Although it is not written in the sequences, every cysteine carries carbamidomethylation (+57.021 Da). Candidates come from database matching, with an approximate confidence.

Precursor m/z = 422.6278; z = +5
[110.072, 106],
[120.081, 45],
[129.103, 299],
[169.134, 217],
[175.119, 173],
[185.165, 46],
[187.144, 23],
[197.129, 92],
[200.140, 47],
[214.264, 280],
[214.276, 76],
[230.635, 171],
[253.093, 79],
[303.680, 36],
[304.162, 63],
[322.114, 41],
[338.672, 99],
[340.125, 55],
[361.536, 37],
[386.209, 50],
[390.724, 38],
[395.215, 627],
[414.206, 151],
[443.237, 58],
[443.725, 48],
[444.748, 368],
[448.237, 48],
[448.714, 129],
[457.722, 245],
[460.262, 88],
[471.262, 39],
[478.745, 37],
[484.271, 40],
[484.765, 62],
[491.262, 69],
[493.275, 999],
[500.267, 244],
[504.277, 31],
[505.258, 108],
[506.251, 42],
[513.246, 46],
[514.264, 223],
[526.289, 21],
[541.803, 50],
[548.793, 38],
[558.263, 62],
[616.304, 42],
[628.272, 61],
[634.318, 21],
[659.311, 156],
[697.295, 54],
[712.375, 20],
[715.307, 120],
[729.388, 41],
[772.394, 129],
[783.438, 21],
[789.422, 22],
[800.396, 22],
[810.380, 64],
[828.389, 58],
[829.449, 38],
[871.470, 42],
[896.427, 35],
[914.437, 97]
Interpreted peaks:
493.275  y8(2+)
395.215  y6(2+)
444.748  y7(2+)
457.722  b8(2+)
514.264  b9(2+)
169.134  int. PV-CO
175.119  y1
230.635  y3(2+)
659.311  y5-NH3
414.206  b7(2+)
448.714  b8-H2O(2+)
772.394  y6-NH3
505.258  b9-H2O(2+)
110.072  imm H
338.672  y5(2+)
914.437  b8
197.129  int. PV
460.262  y3
253.093  int. HD
810.380  b7-NH3
304.162  y2
484.765  y8-NH3(2+)
558.263  y4-NH3
443.237  y3-NH3
340.125  int. HDS
386.209  y6-H2O(2+)
541.803  y9(2+)
200.140  b2
513.246  int. DFIH
120.081  imm F
871.470  y7-NH3
322.114  int. HDS-H2O
484.271  y8-H2O(2+)
361.536  y9(3+)
896.427  b8-H2O
789.422  y6
526.289  int. PVLTD
712.375  b6
Putative peptide: AKDFIHDSLPPVLTDRER
Probability correct: 0.99
Mods: none | Elemental formula: C93H149N27O29 | Precursor mass error: +0.6 ppm | Explained intensity: 73% | Bonds covered: 12 of 17 | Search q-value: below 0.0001 | Source protein: Ribosomal oxygenase 1 (RIOX1, Q9H6W3) | Taxon: Homo sapiens | Precursor neutral mass: 2108.103 Da

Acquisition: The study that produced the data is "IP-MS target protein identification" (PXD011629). Experimental condition: material: SDS-PAGE gel band of immunoprecipitate; treatment: immunoprecipitation with monoclonal antibody; extract: antibody pull-down, in-gel digest. Enzyme: trypsin. The spectra were recorded with HCD fragmentation.